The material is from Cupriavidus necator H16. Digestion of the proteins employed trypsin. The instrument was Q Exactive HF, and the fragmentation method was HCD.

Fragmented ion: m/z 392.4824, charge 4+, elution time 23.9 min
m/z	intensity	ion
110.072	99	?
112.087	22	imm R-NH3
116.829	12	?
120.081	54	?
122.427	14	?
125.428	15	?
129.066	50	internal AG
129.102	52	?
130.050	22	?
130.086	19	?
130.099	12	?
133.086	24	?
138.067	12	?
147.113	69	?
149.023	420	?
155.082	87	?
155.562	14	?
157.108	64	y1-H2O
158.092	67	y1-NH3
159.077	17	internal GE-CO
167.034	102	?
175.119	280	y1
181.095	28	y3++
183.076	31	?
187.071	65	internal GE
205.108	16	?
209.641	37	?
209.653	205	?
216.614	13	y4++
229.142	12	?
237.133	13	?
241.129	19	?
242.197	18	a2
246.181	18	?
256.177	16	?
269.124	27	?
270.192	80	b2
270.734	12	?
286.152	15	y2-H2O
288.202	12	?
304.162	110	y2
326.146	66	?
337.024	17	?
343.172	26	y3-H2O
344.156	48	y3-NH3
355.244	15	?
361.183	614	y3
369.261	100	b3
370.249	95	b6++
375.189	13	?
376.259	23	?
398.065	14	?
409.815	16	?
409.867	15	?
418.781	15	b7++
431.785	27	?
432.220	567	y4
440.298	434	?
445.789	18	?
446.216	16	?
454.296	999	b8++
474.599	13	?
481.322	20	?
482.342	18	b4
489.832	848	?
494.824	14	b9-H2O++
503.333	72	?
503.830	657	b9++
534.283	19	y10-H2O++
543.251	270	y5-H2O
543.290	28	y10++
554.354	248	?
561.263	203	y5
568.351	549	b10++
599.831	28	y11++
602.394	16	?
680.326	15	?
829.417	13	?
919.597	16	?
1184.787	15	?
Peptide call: RIVLTRPAVEAGER, 99%
Mods: none; Molecular formula: C67H119N23O20; Calculated mass: 1565.9002 Da; Precursor error: +0.2 ppm; Cleavages seen: 11 of 13; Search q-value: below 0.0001; Neutral mass: 1565.900 Da